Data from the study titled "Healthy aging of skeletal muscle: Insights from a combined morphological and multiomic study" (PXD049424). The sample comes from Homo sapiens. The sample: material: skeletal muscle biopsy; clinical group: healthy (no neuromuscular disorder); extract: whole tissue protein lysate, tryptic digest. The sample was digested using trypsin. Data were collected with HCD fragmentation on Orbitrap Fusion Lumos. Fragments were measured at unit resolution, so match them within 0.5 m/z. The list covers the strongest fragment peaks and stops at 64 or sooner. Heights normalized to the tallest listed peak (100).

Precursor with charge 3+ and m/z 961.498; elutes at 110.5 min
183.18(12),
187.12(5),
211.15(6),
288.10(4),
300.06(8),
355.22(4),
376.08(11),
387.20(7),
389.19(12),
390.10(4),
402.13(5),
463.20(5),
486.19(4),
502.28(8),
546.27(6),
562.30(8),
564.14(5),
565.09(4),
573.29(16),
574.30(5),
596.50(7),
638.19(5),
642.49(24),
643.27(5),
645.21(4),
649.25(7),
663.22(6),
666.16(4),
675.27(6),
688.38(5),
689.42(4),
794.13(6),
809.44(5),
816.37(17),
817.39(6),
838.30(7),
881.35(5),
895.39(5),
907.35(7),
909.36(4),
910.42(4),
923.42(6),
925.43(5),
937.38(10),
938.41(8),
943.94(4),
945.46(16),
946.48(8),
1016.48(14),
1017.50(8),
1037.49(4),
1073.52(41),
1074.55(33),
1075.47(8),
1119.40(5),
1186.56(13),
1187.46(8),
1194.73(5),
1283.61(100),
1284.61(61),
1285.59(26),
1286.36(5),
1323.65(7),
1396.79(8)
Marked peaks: {"288.10": "y2 +LR", "389.19": "y3 +T", "502.28": "y4 +I", "573.29": "y5 +A", "688.38": "y6 +D", "816.37": "y7 +Q", "945.46": "y8 +E", "1016.48": "y9 +A", "1073.52": "y10 +G", "1186.56": "y11 +L", "1283.61": "y12 +P", "642.49": "y12++", "1396.79": "y13 +L", "187.12": "b2 +GE", "300.06": "b3 +I", "562.30": "b5 +FD", "675.27": "b6 +I", "838.30": "b7 +Y", "937.38": "b8 +V", "1323.65": "b12", "390.10": "y3 isotope", "574.30": "y5 isotope", "817.39": "y7 isotope", "946.48": "y8 isotope", "1017.50": "y9 isotope", "1074.55": "y10 isotope", "1187.46": "y11 isotope", "1284.61": "y12 isotope"}
Possible identities:
1. GEIFDIYVVTADYLPLGAEQDAITLR	99%
Modifications: none | Formula: C132H204N30O42 | Calculated monoisotopic mass: 2881.4749 Da | Share of listed intensity explained: 67% | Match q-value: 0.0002 | Residues the ladder does not order: G1-E2, F4-D5, V9-D12, L25-R26